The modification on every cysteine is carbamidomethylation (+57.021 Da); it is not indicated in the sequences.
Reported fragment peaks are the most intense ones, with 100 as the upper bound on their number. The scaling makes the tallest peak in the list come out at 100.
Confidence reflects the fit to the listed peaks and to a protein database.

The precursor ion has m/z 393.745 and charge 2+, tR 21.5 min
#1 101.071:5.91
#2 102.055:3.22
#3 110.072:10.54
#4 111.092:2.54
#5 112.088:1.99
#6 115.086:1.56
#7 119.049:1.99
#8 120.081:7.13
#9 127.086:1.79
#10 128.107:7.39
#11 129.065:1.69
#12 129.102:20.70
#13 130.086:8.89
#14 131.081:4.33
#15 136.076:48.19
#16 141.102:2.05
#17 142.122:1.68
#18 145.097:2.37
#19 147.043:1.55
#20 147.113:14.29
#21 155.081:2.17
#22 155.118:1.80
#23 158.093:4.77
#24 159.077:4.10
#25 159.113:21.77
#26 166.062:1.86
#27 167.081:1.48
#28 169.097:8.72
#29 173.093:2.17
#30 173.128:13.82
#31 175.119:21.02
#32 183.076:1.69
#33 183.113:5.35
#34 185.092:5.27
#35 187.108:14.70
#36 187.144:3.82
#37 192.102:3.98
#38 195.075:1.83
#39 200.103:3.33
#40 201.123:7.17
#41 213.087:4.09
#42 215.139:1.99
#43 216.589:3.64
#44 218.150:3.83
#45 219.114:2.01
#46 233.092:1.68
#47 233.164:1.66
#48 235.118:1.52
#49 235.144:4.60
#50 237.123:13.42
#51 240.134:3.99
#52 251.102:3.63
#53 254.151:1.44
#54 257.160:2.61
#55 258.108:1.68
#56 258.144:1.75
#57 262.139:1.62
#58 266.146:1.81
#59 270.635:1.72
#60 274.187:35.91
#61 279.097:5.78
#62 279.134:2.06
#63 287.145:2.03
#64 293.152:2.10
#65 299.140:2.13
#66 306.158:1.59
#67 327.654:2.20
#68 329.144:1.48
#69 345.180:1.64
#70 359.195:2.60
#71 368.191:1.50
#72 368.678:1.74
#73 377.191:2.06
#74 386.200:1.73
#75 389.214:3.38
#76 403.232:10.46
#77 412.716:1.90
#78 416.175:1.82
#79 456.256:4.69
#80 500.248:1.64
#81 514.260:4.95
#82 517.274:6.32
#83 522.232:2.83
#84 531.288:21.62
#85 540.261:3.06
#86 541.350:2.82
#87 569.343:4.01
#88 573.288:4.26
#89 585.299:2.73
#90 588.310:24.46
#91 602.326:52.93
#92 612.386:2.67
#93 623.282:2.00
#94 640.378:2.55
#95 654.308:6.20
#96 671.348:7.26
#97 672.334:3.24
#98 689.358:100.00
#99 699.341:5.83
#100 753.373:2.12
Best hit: RGEIIAK 0.60; or anything else 0.40
Matched peaks:
102.055  imm(E)
112.088  imm(R-NH3)
129.102  y1-H2O
130.086  y1-NH3
147.113  y1
201.123  y2-NH3
218.150  y2
456.256  b4
541.350  a5
569.343  b5
612.386  a6
640.378  b6

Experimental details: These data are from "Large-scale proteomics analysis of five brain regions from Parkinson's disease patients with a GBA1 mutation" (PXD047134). The sample derives from Homo sapiens. The sample: material: brain tissue; clinical group: idiopathic Parkinson's disease. The proteins were cleaved with trypsin. Recorded with HCD fragmentation (instrument: Q Exactive HF).